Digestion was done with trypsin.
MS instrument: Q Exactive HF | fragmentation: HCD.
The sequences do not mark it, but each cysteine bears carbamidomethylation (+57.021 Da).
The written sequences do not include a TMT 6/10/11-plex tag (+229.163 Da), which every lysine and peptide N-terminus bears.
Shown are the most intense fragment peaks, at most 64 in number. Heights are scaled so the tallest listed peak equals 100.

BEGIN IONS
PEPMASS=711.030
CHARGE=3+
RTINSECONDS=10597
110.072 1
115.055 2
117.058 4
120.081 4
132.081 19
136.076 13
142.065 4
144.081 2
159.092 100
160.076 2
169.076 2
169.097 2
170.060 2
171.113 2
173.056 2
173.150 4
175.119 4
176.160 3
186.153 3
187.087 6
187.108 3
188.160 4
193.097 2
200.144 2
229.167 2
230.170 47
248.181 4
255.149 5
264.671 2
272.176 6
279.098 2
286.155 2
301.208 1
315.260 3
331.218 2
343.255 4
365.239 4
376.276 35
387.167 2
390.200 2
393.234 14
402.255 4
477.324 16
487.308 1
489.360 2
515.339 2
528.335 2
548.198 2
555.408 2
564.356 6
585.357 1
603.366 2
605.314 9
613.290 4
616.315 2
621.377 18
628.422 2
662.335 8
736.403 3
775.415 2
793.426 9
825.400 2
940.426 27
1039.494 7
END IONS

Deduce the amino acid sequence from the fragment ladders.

Converting the precursor at m/z 711.030 (3+) to neutral mass gives 2130.068 Da.

We read the y series from the C-terminus, starting from water plus a proton (19.018):
y1 376.276: +357.258 = K(+229.16)
y2 477.324: +101.048 = T
y3 564.356: +87.032 = S
y4 621.377: +57.021 = G
y5 736.403: +115.026 = D
y6 793.426: +57.023 = G
Last y ion to whole peptide (MH+): 1337.65 = unidentified residues

The b-ion series, read from the N-terminus, with a start of 1.007 (one proton):
b1 393.234: +392.227 = Y with the terminal +229.16
b3 605.314: +212.080 = a gap consistent with D + P
b4 662.335: +57.021 = G
b5 825.400: +163.065 = Y
b6 940.426: +115.026 = D
b7 1039.494: +99.068 = V

Across the two ladders, b 1039.494 to the complement of y 793.426: 299.16 = a gap consistent with L/I + W

Sequence with mass gaps: Y[212.080]GYDV[299.16]GDGSTK.

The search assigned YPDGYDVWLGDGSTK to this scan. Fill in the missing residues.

PD weighs 212.080, for the gap of 212.080.
WL weighs 299.163, for the gap of 299.16.
Peptide mass: 2130.068 Da (calculated).

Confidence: 99%
Ions assigned: {"y1": 376.276, "y2": 477.324, "y3": 564.356, "y4": 621.377, "y5": 736.403, "y6": 793.426, "b1": 393.234, "b3": 605.314, "b4": 662.335, "b5": 825.400, "b6": 940.426, "b7": 1039.494, "y4-18": 603.366, "y6-18": 775.415, "a1": 365.239, "internal LG": 171.113, "internal DG": 173.056, "internal YD": 279.098, "internal VW": 286.155, "internal PDGYD": 548.198, "imm. Y": 136.076, "imm. W": 159.092, "tag ion": 230.170}